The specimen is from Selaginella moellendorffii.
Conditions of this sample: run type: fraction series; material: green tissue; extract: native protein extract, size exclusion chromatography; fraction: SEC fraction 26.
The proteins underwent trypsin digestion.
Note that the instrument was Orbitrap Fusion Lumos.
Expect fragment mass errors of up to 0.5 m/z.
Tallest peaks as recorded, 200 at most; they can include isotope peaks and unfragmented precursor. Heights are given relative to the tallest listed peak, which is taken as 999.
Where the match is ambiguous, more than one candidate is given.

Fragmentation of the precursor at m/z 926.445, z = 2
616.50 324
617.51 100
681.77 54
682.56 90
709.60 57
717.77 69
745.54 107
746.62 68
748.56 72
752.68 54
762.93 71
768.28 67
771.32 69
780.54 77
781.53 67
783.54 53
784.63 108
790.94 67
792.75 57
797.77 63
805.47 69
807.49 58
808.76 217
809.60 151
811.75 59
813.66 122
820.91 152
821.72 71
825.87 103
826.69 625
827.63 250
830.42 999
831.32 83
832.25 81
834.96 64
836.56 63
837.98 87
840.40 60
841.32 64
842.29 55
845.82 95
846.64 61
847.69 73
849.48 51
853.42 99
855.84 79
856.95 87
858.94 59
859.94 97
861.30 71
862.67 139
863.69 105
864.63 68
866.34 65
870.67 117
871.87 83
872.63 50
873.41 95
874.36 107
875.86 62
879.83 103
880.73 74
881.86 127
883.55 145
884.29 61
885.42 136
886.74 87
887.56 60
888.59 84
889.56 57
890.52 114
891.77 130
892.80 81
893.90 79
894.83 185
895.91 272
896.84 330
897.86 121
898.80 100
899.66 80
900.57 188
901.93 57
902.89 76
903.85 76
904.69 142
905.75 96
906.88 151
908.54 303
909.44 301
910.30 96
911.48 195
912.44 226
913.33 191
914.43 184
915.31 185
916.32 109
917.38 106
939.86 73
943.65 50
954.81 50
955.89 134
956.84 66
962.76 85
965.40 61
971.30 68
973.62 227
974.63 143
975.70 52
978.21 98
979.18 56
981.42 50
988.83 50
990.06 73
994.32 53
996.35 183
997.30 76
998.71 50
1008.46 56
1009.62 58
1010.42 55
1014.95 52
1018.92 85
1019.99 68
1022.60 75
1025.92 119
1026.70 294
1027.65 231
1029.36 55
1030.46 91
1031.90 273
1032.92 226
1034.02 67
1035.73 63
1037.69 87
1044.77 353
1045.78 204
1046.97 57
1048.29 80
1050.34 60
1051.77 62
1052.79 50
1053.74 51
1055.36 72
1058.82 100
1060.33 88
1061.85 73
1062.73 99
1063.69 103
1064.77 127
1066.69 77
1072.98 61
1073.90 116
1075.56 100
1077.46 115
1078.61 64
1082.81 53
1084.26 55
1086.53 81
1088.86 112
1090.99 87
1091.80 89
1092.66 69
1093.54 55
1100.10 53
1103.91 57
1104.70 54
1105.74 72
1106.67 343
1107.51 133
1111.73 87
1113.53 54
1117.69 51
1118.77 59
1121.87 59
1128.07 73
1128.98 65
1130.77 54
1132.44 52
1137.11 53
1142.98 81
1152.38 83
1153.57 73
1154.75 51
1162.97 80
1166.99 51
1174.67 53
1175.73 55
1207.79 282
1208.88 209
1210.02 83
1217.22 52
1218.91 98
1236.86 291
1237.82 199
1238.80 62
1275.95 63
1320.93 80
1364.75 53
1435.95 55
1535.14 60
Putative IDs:
  VW[Dioxidation]VDLYAM[Oxidation]PLPEADGK 0.35
  something else 0.65
Precursor neutral mass: 1850.875 Da
Annotated peaks: 826.69 = y8, 1044.77 = y10, 616.50 = y6, 1026.70 = b8, 1236.86 = b10, 1207.79 = y11, 827.63 = y8 isotope, 973.62 = y9, 1208.88 = y11 isotope, 1045.78 = y10 isotope, 1237.82 = b10 isotope, 974.63 = y9 isotope, 1320.93 = y12, 1105.74 = b9-H2O, 1435.95 = y13